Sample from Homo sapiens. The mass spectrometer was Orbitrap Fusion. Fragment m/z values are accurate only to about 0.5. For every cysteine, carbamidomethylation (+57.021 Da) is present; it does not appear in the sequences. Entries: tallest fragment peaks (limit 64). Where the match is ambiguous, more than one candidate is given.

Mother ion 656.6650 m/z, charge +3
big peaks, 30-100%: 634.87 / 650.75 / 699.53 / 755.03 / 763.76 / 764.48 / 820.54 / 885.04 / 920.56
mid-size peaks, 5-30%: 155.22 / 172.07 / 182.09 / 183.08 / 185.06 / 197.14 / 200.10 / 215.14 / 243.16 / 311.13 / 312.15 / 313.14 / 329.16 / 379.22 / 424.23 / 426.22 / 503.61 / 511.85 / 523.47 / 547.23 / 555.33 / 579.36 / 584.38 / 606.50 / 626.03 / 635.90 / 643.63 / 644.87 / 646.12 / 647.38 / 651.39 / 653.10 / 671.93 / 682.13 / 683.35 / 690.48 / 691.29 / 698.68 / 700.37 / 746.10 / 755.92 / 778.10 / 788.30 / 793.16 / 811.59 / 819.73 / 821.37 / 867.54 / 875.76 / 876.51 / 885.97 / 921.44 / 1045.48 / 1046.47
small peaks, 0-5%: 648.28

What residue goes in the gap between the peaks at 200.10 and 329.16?
gap=129.06; residue=glutamate (E); residue mass=129.04

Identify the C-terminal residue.
R, that is, arginine.

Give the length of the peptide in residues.
It contains 16 residues.

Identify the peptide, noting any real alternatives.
{"QAELEEGR[+10.0083]PQHQEQLR[+10.0083]": "99%"}

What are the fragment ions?
  172.07 a2
  182.09 b2-H2O
  185.06 y1
  200.10 b2
  311.13 b3-H2O
  312.15 b3-NH3
  329.16 b3
  424.23 b4-H2O
  426.22 y3
  523.47 y8²⁺
  555.33 y4
  606.50 y9²⁺
  626.03 y10-H2O²⁺
  634.87 y10²⁺
  643.63 b11²⁺
  650.75 prec-H2O³⁺
  683.35 y5
  690.48 y11-H2O²⁺
  699.53 y11²⁺
  755.03 y12-H2O²⁺
  763.76 y12²⁺
  811.59 y13-H2O²⁺
  820.54 y6 or y13²⁺
  885.04 y14²⁺
  920.56 y15²⁺
  1045.48 y8
  1046.47 y8 isotope

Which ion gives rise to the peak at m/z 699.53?
That's y11²⁺ at m/z 699.53, in other words the last 11 residues (EGRPQHQEQLR), charge 2+.

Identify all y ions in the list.
y1, y3, y4, y5, y8, y9, y10, y11, y12, y14 and y15.